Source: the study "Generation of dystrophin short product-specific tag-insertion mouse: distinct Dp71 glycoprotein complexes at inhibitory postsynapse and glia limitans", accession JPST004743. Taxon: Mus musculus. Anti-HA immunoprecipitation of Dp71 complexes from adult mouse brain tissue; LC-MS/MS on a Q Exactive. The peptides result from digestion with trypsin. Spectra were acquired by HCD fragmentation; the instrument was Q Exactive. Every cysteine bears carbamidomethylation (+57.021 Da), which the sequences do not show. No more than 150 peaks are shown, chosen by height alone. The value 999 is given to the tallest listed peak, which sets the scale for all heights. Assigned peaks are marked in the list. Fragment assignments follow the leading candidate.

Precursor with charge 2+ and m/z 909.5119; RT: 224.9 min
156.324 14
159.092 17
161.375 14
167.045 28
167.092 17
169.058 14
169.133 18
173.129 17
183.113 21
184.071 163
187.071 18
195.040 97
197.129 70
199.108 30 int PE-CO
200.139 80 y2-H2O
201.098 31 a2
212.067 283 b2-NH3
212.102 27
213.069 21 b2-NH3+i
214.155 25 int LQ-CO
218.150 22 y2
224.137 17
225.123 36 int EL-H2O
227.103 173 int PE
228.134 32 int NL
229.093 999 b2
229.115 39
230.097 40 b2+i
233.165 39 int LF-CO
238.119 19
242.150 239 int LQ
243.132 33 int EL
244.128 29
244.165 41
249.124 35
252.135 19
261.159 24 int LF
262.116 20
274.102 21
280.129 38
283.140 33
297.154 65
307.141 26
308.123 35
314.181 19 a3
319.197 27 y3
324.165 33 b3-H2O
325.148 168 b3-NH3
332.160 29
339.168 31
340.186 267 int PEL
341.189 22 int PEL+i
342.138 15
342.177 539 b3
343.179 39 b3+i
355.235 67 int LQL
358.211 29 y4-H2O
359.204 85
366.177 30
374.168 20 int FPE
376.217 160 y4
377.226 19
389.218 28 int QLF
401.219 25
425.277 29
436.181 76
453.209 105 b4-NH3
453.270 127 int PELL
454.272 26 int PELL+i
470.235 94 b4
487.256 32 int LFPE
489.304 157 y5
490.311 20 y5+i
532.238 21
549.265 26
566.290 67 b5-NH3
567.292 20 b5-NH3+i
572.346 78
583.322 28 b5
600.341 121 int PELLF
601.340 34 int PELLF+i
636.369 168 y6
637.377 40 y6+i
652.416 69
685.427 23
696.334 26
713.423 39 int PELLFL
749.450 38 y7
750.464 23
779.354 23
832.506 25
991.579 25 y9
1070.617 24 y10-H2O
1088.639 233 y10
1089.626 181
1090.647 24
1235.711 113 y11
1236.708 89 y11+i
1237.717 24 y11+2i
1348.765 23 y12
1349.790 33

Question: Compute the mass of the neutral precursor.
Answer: In daltons, 1817.009, from (m/z − 1.00728) × 2.

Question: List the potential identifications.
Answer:
1. NNLQLFPELLFLGTAK (almost certain)

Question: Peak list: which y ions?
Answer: y2, y3, y4, y5, y6, y7, y9, y10, y11 and y12.

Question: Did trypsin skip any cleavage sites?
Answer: None present.

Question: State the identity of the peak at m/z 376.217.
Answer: The peak at m/z 376.217 is the ion y4, which here means the last 4 residues (GTAK), charge 1+.

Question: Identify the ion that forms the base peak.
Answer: It is b2 at m/z 229.093: the first 2 residues (NN), charge 1+.